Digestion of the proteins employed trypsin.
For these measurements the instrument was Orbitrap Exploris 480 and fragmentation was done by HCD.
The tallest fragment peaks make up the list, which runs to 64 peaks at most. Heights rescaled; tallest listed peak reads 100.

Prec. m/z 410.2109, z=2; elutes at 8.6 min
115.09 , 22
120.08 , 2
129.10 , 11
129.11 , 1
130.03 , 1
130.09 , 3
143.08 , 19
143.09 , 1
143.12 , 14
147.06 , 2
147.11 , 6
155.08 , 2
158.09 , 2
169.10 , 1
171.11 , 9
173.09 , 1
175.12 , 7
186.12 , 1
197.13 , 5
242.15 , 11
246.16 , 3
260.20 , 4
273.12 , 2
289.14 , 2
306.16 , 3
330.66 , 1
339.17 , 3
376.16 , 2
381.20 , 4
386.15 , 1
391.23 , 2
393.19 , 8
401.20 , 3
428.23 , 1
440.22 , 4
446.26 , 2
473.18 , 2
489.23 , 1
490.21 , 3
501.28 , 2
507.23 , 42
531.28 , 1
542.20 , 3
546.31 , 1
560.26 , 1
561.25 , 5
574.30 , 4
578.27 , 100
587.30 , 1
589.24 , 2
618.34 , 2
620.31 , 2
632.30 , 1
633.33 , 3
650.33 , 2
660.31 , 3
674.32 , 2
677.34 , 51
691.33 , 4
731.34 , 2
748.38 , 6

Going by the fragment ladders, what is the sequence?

The precursor sits at m/z 410.2109 with charge 2+, so the neutral mass is 818.407 Da.

y series, C-terminal residue first, counted from water plus a proton (19.018):
y1 175.12: +156.10 = R
y2 306.16: +131.04 = M
y3 393.19: +87.03 = S
y4 507.23: +114.04 = N
y5 578.27: +71.04 = A
y6 677.34: +99.07 = V
y7 748.38: +71.04 = A
From the final y ion to the full peptide (MH+): 71.03 = A

b ladder as read from the N-terminus, with a proton (1.007) as the base:
b2 143.08: +142.07 = perhaps A + A
b3 242.15: +99.07 = V

AAVANSMR, calculated mass 818.407 Da, is the peptide that was matched.

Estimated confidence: 0.99
Peak labels:
- 115.09: a2
- 129.11: imm. R
- 143.08: b2
- 143.12: internal AV-CO
- 158.09: y1-NH3
- 171.11: internal AV
- 175.12: y1
- 242.15: b3
- 273.12: internal ANS
- 289.14: y2-NH3
- 306.16: y2
- 330.66: y6-NH3++
- 339.17: y6++
- 376.16: y3-NH3
- 393.19: y3
- 401.20: prec-H2O++
- 489.23: y4-H2O
- 490.21: y4-NH3
- 507.23: y4
- 560.26: y5-H2O
- 561.25: y5-NH3
- 578.27: y5
- 660.31: y6-NH3
- 677.34: y6
- 748.38: y7